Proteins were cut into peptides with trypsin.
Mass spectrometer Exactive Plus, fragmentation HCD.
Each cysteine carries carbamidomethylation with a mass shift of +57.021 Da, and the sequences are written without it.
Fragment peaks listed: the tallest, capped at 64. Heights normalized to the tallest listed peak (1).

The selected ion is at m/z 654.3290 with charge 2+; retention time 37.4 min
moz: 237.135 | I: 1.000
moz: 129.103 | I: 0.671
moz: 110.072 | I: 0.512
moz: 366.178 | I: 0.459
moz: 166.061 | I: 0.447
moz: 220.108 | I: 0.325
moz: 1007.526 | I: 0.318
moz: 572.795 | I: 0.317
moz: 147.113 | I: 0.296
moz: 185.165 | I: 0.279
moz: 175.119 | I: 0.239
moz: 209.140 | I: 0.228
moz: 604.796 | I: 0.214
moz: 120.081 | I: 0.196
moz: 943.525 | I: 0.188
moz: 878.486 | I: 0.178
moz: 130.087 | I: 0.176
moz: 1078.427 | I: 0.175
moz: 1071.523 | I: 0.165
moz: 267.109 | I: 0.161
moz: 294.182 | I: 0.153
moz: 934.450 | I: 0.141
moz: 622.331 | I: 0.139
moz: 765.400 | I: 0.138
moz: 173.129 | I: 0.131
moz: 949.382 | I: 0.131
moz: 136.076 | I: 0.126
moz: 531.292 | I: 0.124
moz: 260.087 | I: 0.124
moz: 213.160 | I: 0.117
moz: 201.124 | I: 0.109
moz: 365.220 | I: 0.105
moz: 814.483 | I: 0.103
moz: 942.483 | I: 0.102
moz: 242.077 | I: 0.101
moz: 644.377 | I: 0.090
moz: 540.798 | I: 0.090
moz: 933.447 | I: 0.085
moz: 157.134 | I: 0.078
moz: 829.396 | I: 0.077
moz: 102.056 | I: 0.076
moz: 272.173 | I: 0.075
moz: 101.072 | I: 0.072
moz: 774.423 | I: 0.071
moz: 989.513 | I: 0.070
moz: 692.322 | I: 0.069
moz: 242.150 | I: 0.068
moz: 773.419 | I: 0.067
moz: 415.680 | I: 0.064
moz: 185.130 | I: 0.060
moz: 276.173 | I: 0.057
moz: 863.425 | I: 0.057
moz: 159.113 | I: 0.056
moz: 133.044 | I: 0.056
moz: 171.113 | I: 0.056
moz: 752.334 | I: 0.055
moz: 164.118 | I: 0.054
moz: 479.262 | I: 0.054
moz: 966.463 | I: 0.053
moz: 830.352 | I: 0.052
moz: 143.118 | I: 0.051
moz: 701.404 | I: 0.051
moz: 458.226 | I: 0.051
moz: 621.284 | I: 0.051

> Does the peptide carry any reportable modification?
The answer is yes: oxidation on M6 and oxidation on M7.

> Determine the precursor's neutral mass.
Neutral mass: 1306.643 Da; formula: (m/z − 1.00728) × 2.

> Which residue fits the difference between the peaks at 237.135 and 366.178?
The two peaks differ by 129.043; this matches glutamate (E), residue mass 129.043.

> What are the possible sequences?
#1 VHELGM[+15.9949]M[+15.9949]IAFK (99%)

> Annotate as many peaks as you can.
imm E 102.056, imm H 110.072, imm F 120.081, y1-H2O 129.103, y1-NH3 130.087, y1 147.113, a2 209.140, b2 237.135, y2-H2O 276.173, y2 294.182, y3 365.220, b3 366.178, b7++ 415.680, b4 479.262, y10-CH4SO++ 572.795, y10++ 604.796, prec-CH4SO++ 622.331, y7-CH4SO 765.400, y7 829.396, b7 830.352, y8-CH4SO 878.486, y8 942.483, y9-CH4SO 1007.526, y9 1071.523
Apparently also in the isolation window: DGSLCELGQAGAK, charge 2, m/z 653.31; its peaks: b3 260.087, y6 531.292, y7 644.377, y8 773.419, y9 933.447